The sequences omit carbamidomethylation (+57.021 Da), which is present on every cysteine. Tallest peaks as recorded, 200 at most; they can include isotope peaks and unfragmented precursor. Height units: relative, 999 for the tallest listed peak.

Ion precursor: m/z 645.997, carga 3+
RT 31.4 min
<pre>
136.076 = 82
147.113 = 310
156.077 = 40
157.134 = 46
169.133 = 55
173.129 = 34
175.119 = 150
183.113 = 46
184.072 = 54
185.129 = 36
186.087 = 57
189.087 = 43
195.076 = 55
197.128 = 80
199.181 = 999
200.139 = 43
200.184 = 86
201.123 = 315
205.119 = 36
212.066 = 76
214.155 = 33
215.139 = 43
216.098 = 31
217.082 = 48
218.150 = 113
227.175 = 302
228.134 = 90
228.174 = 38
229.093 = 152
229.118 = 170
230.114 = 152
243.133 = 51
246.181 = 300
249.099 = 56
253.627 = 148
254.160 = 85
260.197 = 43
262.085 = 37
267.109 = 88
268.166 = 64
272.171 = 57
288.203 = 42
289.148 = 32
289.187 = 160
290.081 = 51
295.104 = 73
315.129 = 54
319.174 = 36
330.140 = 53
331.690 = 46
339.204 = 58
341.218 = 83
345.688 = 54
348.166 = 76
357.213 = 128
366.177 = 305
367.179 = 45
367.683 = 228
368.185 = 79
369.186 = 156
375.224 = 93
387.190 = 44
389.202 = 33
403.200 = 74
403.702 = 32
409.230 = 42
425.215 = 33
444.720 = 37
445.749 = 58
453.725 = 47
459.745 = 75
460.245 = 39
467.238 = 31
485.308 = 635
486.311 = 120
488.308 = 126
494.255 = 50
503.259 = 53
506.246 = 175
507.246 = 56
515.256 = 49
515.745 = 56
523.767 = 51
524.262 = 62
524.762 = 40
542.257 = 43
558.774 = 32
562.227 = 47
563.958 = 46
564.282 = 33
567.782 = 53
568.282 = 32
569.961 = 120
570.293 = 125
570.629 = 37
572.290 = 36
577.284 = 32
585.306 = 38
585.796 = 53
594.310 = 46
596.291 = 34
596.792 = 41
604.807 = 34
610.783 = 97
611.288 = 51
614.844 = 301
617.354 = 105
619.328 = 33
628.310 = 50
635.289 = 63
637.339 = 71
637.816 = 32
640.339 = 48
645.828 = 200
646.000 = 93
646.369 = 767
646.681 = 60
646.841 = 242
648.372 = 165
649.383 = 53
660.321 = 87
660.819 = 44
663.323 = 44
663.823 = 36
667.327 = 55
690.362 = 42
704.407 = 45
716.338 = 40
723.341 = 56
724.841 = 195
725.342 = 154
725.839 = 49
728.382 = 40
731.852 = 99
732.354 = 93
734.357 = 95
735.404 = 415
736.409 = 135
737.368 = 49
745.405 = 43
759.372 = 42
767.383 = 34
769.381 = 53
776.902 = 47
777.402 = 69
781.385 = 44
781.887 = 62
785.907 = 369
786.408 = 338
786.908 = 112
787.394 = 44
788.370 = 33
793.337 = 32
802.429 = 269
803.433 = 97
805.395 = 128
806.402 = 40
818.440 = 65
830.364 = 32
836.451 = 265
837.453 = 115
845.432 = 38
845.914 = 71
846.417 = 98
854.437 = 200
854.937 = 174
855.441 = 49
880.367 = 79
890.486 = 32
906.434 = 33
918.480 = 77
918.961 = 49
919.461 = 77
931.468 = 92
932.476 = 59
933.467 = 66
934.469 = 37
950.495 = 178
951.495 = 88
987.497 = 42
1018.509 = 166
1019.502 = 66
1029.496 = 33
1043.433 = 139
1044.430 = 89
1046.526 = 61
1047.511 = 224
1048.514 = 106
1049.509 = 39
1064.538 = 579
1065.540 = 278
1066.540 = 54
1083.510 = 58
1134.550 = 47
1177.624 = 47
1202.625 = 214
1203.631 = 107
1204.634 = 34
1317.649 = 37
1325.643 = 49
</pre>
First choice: VEHPRDALSEGQEIEVK [99%]
Elemental formula: C82H134N24O30; Calculated monoisotopic mass: 1934.9698 Da; Explained intensity: 38%; Observed mass: 1934.969 Da
Peak annotations: y1 147.113 | a2 201.123 | b2 229.118 | y2 246.181 | EGQ internal 315.129 | b3-H2O 348.166 | y3-H2O 357.213 | b3 366.177 | b3 isotope 367.179 | b6++ 367.683 | b6++ isotope 368.185 | PRD internal 369.186 | y3 375.224 | DALS internal 387.190 | b7++ 403.200 | b7++ isotope 403.702 | b8++ 459.745 | b8++ isotope 460.245 | y4 488.308 | b9-H2O++ 494.255 | b9++ 503.259 | HPRD internal 506.246 | HPRD internal isotope 507.246 | b10-H2O++ 558.774 | b10++ 567.782 | b10++ isotope 568.282 | y15+++ 569.961 | y15+++ isotope 570.293 | y15+++ 2nd isotope 570.629 | b11++ 596.291 | b11++ isotope 596.792 | y5 617.354 | b5 619.328 | PRDALS internal 640.339 | parent+++ 646.000 | b12++ 660.321 | b12++ isotope 660.819 | b13++ 724.841 | b13++ isotope 725.342 | b13++ 2nd isotope 725.839 | y6-NH3 728.382 | b6 734.357 | y6 745.405 | y14-H2O++ 776.902 | a7 777.402 | b14++ 781.385 | b14++ isotope 781.887 | y14++ 785.907 | y14++ isotope 786.408 | y14++ 2nd isotope 786.908 | b7-NH3 788.370 | y7 802.429 | y7 isotope 803.433 | b7 805.395 | y15-H2O++ 845.432 | y15++ 854.437 | y15++ isotope 854.937 | y15++ 2nd isotope 855.441 | a8 890.486 | b8 918.480 | y16++ 918.961 | y16++ isotope 919.461 | y8 931.468 | y8 isotope 932.476 | b9-H2O 987.497 | y9 1018.509 | b10 1134.550 | y11 1202.625 | y11 isotope 1203.631 | y11 2nd isotope 1204.634 | y12 1317.649
Probable co-eluting peptide: IINNTSYPVAAK [z=2] - y2 218.150 | b2 227.175 | y3 289.187 | b3 341.218 | y5 485.308 | y6 648.372 | y7 735.404 | b7 806.402 | y8 836.451 | y9 950.495 | y10 1064.538 | y11 1177.624

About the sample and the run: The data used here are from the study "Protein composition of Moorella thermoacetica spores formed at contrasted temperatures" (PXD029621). The sample was obtained from Moorella thermoacetica ATCC 39073. Experimental condition: strain: ATCC 39073; material: spores; treatment: sporulation at 55 °C; medium: meat liver agar; extract: total spore protein extract. Protein cleavage by trypsin. Fragmentation by HCD; spectra measured on Exactive Plus.